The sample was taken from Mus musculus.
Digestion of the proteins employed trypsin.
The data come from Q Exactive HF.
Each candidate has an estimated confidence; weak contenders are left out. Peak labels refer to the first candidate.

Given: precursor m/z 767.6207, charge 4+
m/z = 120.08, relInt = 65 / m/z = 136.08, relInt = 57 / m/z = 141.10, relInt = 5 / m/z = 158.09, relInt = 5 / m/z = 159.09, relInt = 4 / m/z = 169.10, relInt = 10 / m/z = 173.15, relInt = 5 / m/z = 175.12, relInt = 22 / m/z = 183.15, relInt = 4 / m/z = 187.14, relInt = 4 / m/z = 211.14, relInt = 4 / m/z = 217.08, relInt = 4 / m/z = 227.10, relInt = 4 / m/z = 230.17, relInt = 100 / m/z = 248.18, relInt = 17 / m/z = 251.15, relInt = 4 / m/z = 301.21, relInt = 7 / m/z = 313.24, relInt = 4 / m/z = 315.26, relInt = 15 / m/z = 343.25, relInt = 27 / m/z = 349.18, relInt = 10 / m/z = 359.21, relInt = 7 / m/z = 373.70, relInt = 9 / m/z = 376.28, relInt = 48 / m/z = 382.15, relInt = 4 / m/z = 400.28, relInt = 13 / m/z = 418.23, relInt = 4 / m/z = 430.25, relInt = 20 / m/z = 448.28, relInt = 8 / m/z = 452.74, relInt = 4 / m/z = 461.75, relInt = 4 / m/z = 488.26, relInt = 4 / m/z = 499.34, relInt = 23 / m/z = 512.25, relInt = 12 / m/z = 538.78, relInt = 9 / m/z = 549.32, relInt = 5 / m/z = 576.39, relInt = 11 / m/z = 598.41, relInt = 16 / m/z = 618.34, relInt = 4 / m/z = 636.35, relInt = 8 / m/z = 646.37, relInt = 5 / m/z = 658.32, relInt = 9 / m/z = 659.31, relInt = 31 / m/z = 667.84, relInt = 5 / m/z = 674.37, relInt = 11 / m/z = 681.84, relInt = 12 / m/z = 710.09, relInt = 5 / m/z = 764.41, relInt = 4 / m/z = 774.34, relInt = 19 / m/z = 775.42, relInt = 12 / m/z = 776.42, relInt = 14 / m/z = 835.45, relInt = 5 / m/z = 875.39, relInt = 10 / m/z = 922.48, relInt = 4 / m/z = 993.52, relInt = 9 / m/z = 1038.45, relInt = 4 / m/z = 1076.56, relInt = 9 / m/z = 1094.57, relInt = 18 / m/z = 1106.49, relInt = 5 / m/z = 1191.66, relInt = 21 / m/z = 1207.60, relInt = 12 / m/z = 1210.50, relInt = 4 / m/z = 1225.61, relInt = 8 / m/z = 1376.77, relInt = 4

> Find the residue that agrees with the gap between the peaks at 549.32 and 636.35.
The gap amounts to 87.03; the matching residue is serine (S) at residue mass 87.03.

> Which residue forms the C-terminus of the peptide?
Arginine, written R.

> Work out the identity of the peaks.
y1: 175.12
y3: 349.18
y4: 512.25
y5: 659.31
y6: 774.34
y7: 875.39
y8: 1038.45
y10: 1210.50
b1: 301.21
b2: 448.28
b3: 549.32
b4: 636.35
b5: 764.41
b6: 835.45
b7: 922.48
b8: 993.52
b9: 1094.57
b10: 1225.61
b11^2+: 681.84
y1-NH3: 158.09
b4-H2O: 618.34
b9-H2O: 1076.56
b10-H2O: 1207.60
PA-CO internal: 141.10
PA internal: 169.10
LP-CO internal: 183.15
LP internal: 211.14
TD internal: 217.08
HL internal: 251.15
F immonium: 120.08
Y immonium: 136.08
intact tag: 230.17

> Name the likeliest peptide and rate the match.
(tmt)-AFTSQASATMHLPATIGDYTDFYSSR
P(correct): 99%
Not ruled out: none close

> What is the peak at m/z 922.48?
m/z 922.48 is due to b7, that is, the first 7 residues (AFTSQAS), charge 1+.